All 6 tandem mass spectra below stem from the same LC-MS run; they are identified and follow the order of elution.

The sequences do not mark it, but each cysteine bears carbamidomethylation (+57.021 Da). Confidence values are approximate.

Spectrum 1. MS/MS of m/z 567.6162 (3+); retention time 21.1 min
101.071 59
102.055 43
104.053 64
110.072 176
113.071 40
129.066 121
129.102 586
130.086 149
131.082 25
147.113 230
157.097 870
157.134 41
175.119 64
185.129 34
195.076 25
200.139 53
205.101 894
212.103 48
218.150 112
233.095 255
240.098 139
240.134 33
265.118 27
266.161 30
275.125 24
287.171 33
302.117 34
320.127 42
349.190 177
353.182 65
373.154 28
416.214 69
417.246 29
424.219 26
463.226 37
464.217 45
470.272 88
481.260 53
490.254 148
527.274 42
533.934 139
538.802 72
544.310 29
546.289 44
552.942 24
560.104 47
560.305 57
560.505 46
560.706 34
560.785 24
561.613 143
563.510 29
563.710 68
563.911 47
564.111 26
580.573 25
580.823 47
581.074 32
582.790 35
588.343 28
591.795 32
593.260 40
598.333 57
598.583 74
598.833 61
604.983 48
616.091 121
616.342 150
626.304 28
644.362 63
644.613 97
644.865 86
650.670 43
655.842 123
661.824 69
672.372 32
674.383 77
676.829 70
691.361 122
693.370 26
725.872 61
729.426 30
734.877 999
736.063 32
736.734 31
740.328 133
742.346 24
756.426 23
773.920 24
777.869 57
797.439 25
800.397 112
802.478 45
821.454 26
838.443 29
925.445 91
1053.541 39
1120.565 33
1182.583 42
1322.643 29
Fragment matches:
147.113: y1
218.150: y2
349.190: y3
464.217: y4
593.260: y5
740.328: y6
925.445: y8
463.226: y8++
1053.541: y9
527.274: y9++
1182.583: y10
591.795: y10++
655.842: y11++
691.361: y12++
734.877: y13++
490.254: y13+++
800.397: y14++
533.934: y14+++
233.095: b2
320.127: b3
481.260: b9++
676.829: b12++
742.346: b13++
777.869: b14++
129.102: y1-H2O
130.086: y1-NH3
200.139: y2-H2O
582.790: y10-H2O++
725.872: y13-H2O++
302.117: b3-H2O
373.154: b4-H2O
205.101: a2
561.613: precursor-H2O+++
287.171: internal-SAK
416.214: internal-SAKE
102.055: imm(E)
104.053: imm(M)
Leading candidate: TMSAKEKGKFEDMAK
Estimated probability: 99%
Modifications: none
Precursor mass error: -0.3 ppm
Stretches of unproven order: G8-K9
Probable second peptide in the scan: EQLAALKKHHEEEIVHHKKEIER, charge 5, m/z 567.11; its peaks: y1 175.119, y3 417.246, y4 546.289, y5 674.383, y6 802.478

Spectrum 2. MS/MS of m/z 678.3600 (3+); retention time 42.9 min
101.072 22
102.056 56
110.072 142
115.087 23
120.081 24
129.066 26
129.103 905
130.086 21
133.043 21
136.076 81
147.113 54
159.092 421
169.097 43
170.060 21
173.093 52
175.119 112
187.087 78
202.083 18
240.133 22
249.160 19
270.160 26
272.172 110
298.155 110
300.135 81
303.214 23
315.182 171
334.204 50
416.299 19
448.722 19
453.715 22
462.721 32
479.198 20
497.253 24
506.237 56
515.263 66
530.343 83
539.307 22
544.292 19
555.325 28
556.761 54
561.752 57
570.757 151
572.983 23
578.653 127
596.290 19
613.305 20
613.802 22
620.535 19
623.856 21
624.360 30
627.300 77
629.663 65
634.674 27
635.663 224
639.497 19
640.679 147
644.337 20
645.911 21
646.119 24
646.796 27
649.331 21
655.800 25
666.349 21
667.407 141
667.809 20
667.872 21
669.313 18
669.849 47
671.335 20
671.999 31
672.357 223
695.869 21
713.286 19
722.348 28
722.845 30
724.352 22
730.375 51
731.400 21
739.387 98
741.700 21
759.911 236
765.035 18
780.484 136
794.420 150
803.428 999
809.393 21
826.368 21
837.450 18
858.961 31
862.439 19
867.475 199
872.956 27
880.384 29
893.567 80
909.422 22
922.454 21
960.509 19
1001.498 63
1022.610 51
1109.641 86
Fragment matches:
147.113: y1
303.214: y2
416.299: y3
530.343: y4
667.407: y5
334.204: y5++
780.484: y6
893.567: y7
1022.610: y8
1109.641: y9
555.325: y9++
623.856: y10++
731.400: y13++
759.911: y14++
803.428: y15++
867.475: y16++
578.653: y16+++
960.509: y17++
640.679: y17+++
300.135: b2
515.263: b4
462.721: b9++
506.237: b10++
570.757: b11++
627.300: b12++
809.393: b15++
129.103: y1-H2O
130.086: y1-NH3
794.420: y15-H2O++
858.961: y16-NH3++
497.253: b4-H2O
453.715: b9-H2O++
561.752: b11-H2O++
672.357: precursor-H2O+++
101.072: internal-GA-CO
129.066: internal-GA
202.083: internal-SGG
315.182: internal-WK
102.056: imm(E)
110.072: imm(H)
159.092: imm(W)
624.360: y10++ M+1
Leading candidate: (+42.01)-AWKSGGASHSELIHNLRK
Estimated probability: 99%
Modifications: acetylation on the N-terminus
Precursor mass error: -1.0 ppm
Stretches of unproven order: G6-S8

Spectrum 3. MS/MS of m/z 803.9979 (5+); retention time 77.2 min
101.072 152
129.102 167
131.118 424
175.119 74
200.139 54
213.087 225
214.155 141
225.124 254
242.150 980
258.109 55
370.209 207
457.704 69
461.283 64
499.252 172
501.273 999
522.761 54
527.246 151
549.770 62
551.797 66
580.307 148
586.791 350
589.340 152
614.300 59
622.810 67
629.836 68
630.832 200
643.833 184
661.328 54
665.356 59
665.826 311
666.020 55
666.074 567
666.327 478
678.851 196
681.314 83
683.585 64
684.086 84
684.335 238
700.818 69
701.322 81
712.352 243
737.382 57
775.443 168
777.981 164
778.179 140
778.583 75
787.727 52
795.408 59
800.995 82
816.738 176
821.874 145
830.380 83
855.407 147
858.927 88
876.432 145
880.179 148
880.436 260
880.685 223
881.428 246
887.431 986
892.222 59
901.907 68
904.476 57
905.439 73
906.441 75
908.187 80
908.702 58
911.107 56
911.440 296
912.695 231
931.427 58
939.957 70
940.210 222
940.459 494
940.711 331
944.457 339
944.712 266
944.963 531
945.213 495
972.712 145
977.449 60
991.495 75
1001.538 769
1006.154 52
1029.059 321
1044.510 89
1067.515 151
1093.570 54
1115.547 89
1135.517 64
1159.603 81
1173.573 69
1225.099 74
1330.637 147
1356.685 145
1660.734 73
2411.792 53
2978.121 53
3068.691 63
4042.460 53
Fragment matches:
175.119: y1
461.283: y4
589.340: y5
775.443: y7
904.476: y8
1001.538: y9
501.273: y9++
551.797: y10++
1159.603: y11
580.307: y11++
630.832: y12++
876.432: y16++
1067.515: y19++
787.727: y22+++
816.738: y23+++
1330.637: y25++
887.431: y25+++
911.107: y26+++
991.495: y28+++
242.150: b2
370.209: b3
499.252: b4
931.427: b8
1044.510: b9
522.761: b9++
586.791: b10++
1356.685: b12
678.851: b12++
1115.547: y20-NH3++
225.124: b2-NH3
457.704: b8-NH3++
214.155: a2
200.139: internal-AK
213.087: internal-PD
258.109: internal-QE
527.246: internal-PDSGGL
101.072: imm(Q)
Leading candidate: IQQESGCKIQIAPDSGGLPERSCMLTGTPESVQSAKR
Estimated probability: 99%
Modifications: only the fixed ones
Precursor mass error: -0.8 ppm
Stretches of unproven order: I1-Q2, S5-K8, P13-D14, G16-L18, P19-R21, S22-L25, S31-V32, S34-K36

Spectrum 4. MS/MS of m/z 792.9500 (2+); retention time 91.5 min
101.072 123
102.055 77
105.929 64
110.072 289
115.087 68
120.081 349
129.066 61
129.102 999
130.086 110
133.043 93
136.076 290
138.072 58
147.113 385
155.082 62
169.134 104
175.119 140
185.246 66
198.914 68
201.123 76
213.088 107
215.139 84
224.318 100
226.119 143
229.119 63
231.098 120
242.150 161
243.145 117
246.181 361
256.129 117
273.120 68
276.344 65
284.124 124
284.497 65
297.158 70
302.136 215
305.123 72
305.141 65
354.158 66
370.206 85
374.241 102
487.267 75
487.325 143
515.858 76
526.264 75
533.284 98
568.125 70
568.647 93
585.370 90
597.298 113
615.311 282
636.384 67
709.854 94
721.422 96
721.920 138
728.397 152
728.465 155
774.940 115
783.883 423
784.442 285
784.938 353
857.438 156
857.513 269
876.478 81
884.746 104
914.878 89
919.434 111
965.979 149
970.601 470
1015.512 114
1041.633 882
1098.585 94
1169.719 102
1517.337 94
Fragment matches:
147.113: y1
246.181: y2
374.241: y3
487.325: y4
728.465: y6
857.513: y7
970.601: y8
1041.633: y9
1169.719: y10
585.370: y10++
721.422: y13++
231.098: b2
302.136: b3
615.311: b6
728.397: b7
857.438: b8
1098.585: b10
129.102: y1-H2O
130.086: y1-NH3
213.088: b2-H2O
284.124: b3-H2O
526.264: b5-H2O
597.298: b6-H2O
784.442: precursor-NH3++
242.150: internal-LQ
243.145: internal-NK
273.120: internal-SAN
370.206: internal-QLQ
101.072: imm(Q)
102.055: imm(E)
721.920: y13++ M+1
784.938: precursor-NH3++ M+1
Leading candidate: (+42.01)-TSANKAIELQLQVK
Estimated probability: 99%
Modifications: acetylation on the N-terminus
Precursor mass error: -1.8 ppm
Stretches of unproven order: L9-Q10

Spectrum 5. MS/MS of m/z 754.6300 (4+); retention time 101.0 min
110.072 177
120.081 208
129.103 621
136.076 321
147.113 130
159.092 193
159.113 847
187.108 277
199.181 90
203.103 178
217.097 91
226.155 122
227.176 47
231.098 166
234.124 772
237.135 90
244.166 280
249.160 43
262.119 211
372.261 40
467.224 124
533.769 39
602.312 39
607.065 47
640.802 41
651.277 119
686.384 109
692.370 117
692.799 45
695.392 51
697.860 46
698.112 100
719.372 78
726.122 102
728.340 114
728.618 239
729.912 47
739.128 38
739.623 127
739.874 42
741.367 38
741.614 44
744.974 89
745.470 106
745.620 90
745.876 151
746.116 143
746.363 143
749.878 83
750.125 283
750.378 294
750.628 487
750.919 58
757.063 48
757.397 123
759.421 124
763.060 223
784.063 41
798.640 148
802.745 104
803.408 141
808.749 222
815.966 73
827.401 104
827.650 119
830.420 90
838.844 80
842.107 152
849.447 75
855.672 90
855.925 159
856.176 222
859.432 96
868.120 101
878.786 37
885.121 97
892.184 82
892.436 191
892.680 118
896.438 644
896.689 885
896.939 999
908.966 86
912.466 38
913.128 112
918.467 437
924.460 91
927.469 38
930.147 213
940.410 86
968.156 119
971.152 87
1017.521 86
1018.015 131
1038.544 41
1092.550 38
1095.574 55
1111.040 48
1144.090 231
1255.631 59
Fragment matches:
147.113: y1
244.166: y2
372.261: y3
686.384: y6
849.447: y7
695.392: y12++
759.421: y13++
815.966: y14++
692.370: y18+++
1095.574: y19++
1144.090: y20++
763.060: y20+++
808.749: y21+++
918.467: y24+++
262.119: b2
728.340: b6
940.410: b8
692.799: b12++
924.460: b24+++
129.103: y1-H2O
226.155: y2-H2O
234.124: a2
749.878: precursor-H2O++++
750.125: precursor-NH3++++
467.224: internal-TEVH
110.072: imm(H)
120.081: imm(F)
136.076: imm(Y)
750.378: precursor-NH3++++ M+1
750.628: precursor-NH3++++ M+2
Leading candidate: NFTEVHPDYGSHIQALLDKYNAEKPK selected as M+1
Estimated probability: 90%
Modifications: none
Stretches of unproven order: N1-F2, T3-V5, Y9-H12, A15-K19, N21-E23

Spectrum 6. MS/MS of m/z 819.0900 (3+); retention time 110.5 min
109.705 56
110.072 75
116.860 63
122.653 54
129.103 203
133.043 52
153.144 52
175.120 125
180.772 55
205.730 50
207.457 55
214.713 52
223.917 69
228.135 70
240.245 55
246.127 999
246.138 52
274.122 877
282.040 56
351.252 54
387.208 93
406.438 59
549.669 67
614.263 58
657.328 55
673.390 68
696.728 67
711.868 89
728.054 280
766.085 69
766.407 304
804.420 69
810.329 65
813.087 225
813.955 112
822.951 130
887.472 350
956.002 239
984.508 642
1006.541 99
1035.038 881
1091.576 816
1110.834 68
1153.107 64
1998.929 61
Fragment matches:
175.120: y1
766.407: y12++
822.951: y13++
887.472: y14++
956.002: y15++
984.508: y16++
1035.038: y17++
1091.576: y18++
728.054: y18+++
274.122: b2
387.208: b3
133.043: a1
246.127: a2
813.087: precursor-H2O+++
228.135: internal-QV
110.072: imm(H)
Leading candidate: CILTGHELPCRLPELQVYTR
Estimated probability: 90%
Modifications: only the fixed ones
Precursor mass error: -1.2 ppm
Stretches of unproven order: C1-I2, P9-T19

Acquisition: Sample origin: Homo sapiens. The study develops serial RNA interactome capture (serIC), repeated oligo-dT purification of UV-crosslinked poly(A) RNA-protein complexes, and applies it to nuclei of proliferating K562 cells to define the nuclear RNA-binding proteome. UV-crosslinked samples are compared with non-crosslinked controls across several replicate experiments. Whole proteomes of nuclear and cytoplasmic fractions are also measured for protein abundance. Sample conditions: strain: K562; material: cytoplasmic fraction; extract: total protein; method: nanoLC-MS/MS Q Exactive Plus, data-dependent; fraction: unfractionated. Protease for the digest: trypsin. Note that fragmentation was by HCD.